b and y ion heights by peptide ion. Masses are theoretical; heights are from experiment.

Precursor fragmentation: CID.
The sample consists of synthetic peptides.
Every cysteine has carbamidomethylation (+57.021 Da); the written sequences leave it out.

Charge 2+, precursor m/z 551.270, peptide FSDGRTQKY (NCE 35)
{182.081, 79} [y1+] {235.108, 293} [b2+] {270.145, 2} [y4++] {310.176, 235} [y2+] {348.195, 9} [y5++] {350.135, 129} [b3+]
{376.706, 547} [y6++] {396.685, 42} [b7++] {407.156, 14} [b4+] {434.220, 394} [y7++] {438.235, 41} [y3+] {460.733, 965} [b8++]
{477.736, 602} [y8++] {539.282, 47} [y4+] {563.257, 149} [b5+] {664.305, 113} [b6+] {695.383, 27} [y5+] {752.405, 470} [y6+]
{792.363, 999} [b7+] {867.432, 399} [y7+] {920.458, 179} [b8+] {954.464, 129} [y8+]

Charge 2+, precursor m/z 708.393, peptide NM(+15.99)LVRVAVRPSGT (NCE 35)
{262.086, 121} [b2+] {264.119, 12} [y3+] {344.193, 29} [y7++] {361.172, 353} [y4+] {365.207, 42} [b6++] {375.170, 137} [b3+]
{400.726, 37} [b7++] {450.260, 70} [b8++] {471.778, 49} [y9++] {474.238, 117} [b4+] {517.273, 298} [y5+] {521.312, 222} [y10++]
{528.311, 999} [b9++] {577.854, 245} [y11++] {616.341, 400} [y6+] {620.353, 245} [b11++] {630.339, 167} [b5+] {648.864, 621} [b12++]
{651.372, 107} [y12++] {687.378, 618} [y7+] {729.408, 61} [b6+] {786.447, 420} [y8+] {800.445, 122} [b7+] {899.513, 282} [b8+]
{942.548, 20} [y9+] {1041.616, 14} [y10+] {1055.614, 54} [b9+] {1152.667, 15} [b10+] {1154.700, 8} [y11+] {1239.699, 9} [b11+]
{1301.736, 23} [y12+]

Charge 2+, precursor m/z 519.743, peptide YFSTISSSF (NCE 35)
{166.086, 803} [y1+] {253.118, 145} [y2+] {311.139, 31} [b2+] {340.150, 158} [y3+] {398.171, 73} [b3+] {427.182, 999} [y4+]
{499.219, 94} [b4+] {540.266, 86} [y5+] {612.303, 911} [b5+] {641.314, 35} [y6+] {699.335, 170} [b6+] {728.346, 64} [y7+]
{786.367, 50} [b7+] {873.399, 801} [b8+] {875.415, 70} [y8+]

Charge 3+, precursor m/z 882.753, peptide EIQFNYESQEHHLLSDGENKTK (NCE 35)
{248.160, 8} [y2+] {310.174, 33} [y5++] {371.193, 68} [b3+] {376.255, 20} [y3+] {396.198, 5} [y7++] {490.298, 35} [y4+]
{496.256, 22} [y9++] {518.261, 20} [b4+] {552.798, 44} [y10++] {619.341, 20} [y5+] {621.328, 65} [y11++] {632.304, 35} [b5+]
{676.362, 261} [y6+] {689.857, 139} [y12++] {703.305, 37} [b11++] {754.379, 201} [y13++] {771.834, 51} [b12++] {791.389, 59} [y7+]
{818.408, 333} [y14++] {828.376, 222} [b13++] {861.924, 465} [y15++] {884.918, 5} [b14++] {924.410, 19} [b7+] {926.445, 463} [y16++]
{928.434, 72} [b15++] {985.948, 147} [b16++] {991.505, 124} [y9+] {1007.977, 500} [y17++] {1011.442, 27} [b8+] {1014.458, 31} [b17++]
{1064.998, 760} [y18++] {1078.980, 65} [b18++] {1104.589, 62} [y10+] {1136.001, 15} [b19++] {1138.533, 999} [y19++] {1139.500, 262} [b9+]
{1200.049, 66} [b20++] {1202.562, 334} [y20++] {1241.648, 44} [y11+] {1250.572, 66} [b21++] {1259.104, 16} [y21++] {1268.543, 14} [b10+]
{1378.707, 4} [y12+] {1405.602, 9} [b11+] {1635.808, 4} [y14+] {1722.841, 6} [y15+] {1768.829, 4} [b14+]

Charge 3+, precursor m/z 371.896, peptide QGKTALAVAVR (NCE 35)
{137.597, 1} [y2++] {157.595, 38} [b3++] {175.119, 1} [y1+] {208.119, 2} [b4++] {243.637, 7} [b5++] {314.711, 47} [y6++]
{335.698, 16} [b7++] {345.224, 999} [y3+] {350.229, 18} [y7++] {400.753, 3} [y8++] {415.230, 5} [b4+] {420.751, 94} [b9++]
{444.293, 702} [y4+] {464.801, 9} [y9++] {470.285, 36} [b10++] {486.267, 32} [b5+] {493.311, 41} [y10++] {515.330, 473} [y5+]
{599.351, 87} [b6+] {628.414, 19} [y6+] {670.388, 123} [b7+] {699.451, 5} [y7+] {769.457, 4} [b8+] {800.499, 1} [y8+]
{840.494, 1} [b9+] {928.594, 1} [y9+]

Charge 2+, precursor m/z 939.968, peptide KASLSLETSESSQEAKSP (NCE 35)
{331.198, 39} [y3+] {400.255, 16} [b4+] {402.235, 11} [y4+] {459.251, 5} [b9++] {487.287, 15} [b5+] {525.241, 40} [y10++]
{531.277, 9} [y5+] {600.372, 57} [b6+] {640.286, 21} [y12++] {659.336, 20} [y6+] {729.414, 109} [b7+] {739.354, 56} [b14++]
{746.368, 46} [y7+] {774.873, 102} [b15++] {830.462, 107} [b8+] {833.400, 205} [y8+] {838.921, 93} [b16++] {840.402, 49} [y16++]
{882.437, 999} [b17++] {917.494, 95} [b9+] {1046.536, 99} [b10+] {1049.475, 45} [y10+] {1133.568, 13} [b11+] {1150.522, 19} [y11+]
{1220.600, 67} [b12+] {1279.565, 18} [y12+] {1348.659, 36} [b13+] {1477.702, 103} [b14+] {1479.681, 44} [y14+] {1548.739, 201} [b15+]
{1592.765, 4} [y15+] {1676.834, 24} [b16+] {1750.834, 13} [y17+]

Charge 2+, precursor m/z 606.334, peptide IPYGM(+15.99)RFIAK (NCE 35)
{211.144, 44} [b2+] {218.150, 79} [y2+] {331.234, 38} [y3+] {374.207, 33} [b3+] {391.223, 45} [y6++] {431.229, 26} [b4+]
{441.221, 65} [b7++] {478.302, 77} [y4+] {497.763, 80} [b8++] {501.266, 195} [y8++] {533.281, 131} [b9++] {549.792, 999} [y9++]
{578.264, 201} [b5+] {634.404, 44} [y5+] {734.365, 32} [b6+] {781.439, 65} [y6+] {838.460, 260} [y7+] {881.434, 56} [b7+]
{994.518, 184} [b8+] {1001.524, 160} [y8+] {1065.555, 165} [b9+] {1098.576, 24} [y9+]

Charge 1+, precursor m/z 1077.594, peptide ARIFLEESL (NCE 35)
{341.230, 42} [b3+] {348.177, 6} [y3+] {477.219, 10} [y4+] {488.298, 63} [b4+] {590.303, 30} [y5+] {601.382, 140} [b5+]
{730.425, 666} [b6+] {737.372, 36} [y6+] {850.456, 11} [y7+] {859.467, 999} [b7+] {946.499, 371} [b8+] {1006.557, 30} [y8+]

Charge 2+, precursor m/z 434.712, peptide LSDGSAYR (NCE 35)
{175.119, 58} [y1+] {201.123, 315} [b2+] {277.140, 2} [y5++] {316.150, 83} [b3+] {334.654, 17} [y6++] {338.182, 47} [y2+]
{373.172, 39} [b4+] {378.170, 27} [y7++] {409.219, 92} [y3+] {460.204, 24} [b5+] {496.251, 87} [y4+] {531.241, 16} [b6+]
{553.273, 224} [y5+] {668.300, 999} [y6+] {694.304, 23} [b7+] {755.332, 266} [y7+]

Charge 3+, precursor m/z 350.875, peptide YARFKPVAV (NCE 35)
{118.086, 53} [y1+] {189.123, 14} [y2+] {196.108, 1} [b3++] {235.108, 6} [b2+] {257.173, 1} [y5++] {269.642, 2} [b4++]
{288.192, 1} [y3+] {333.690, 11} [b5++] {382.216, 1} [b6++] {385.245, 4} [y4+] {391.209, 5} [b3+] {408.758, 10} [y7++]
{431.750, 79} [b7++] {444.277, 19} [y8++] {467.269, 999} [b8++] {513.340, 3} [y5+] {538.277, 5} [b4+] {660.408, 1} [y6+]
{666.372, 2} [b5+] {763.425, 1} [b6+]

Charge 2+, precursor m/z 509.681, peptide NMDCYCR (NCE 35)
{175.119, 33} [y1+] {246.091, 212} [b2+] {329.625, 10} [y4++] {335.150, 69} [y2+] {361.118, 53} [b3+] {387.139, 18} [y5++]
{452.659, 170} [y6++] {498.213, 97} [y3+] {521.148, 24} [b4+] {658.244, 167} [y4+] {684.212, 20} [b5+] {773.271, 999} [y5+]
{844.242, 37} [b6+] {904.311, 8} [y6+]